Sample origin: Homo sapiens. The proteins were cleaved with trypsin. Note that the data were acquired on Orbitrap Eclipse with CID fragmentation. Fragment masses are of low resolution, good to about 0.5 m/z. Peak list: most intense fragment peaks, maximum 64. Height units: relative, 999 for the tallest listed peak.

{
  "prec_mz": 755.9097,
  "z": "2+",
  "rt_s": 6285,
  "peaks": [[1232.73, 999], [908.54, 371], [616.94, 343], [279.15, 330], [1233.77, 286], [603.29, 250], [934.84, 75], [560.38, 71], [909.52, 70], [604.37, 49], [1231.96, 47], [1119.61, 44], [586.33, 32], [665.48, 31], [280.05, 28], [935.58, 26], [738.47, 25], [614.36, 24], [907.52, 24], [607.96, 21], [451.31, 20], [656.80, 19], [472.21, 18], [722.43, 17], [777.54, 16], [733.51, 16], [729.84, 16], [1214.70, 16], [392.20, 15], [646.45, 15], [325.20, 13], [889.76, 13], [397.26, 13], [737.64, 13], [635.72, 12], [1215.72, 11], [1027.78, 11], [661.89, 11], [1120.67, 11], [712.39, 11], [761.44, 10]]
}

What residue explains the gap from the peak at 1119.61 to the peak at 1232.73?
The distance between the peaks is 113.12, which fits the residue mass of leucine or isoleucine (L/I), 113.08.

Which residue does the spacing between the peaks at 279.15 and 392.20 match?
The step is 113.05; leucine or isoleucine (L/I) has residue mass 113.08 and matches it.

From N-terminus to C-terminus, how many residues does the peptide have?
Residues: 10.

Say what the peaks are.
y2 +PY at 279.15, y3 +L at 392.20, y5 +PN at 603.29, b3 +[TMTpro]-LDL at 646.45, b5 +DF at 908.54, b7 +PN at 1119.61, b8 +L at 1232.73, y5-NH3 at 586.33, b8-H2O at 1214.70, y5 13C at 604.37, b5 13C at 909.52, b7 13C at 1120.67, b8 13C at 1233.77

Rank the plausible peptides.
{"[TMTpro]-LDLDFPNLPY": "near certain, 99%"}

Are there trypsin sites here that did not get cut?
None were missed.

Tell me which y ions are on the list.
y2, y3 and y5.

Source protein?
Glutathione S-transferase Mu 3 (GSTM3, P21266), residues 57 to 66.

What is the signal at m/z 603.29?
The ion y5 accounts for m/z 603.29: the last 5 residues (PNLPY), charge 1+.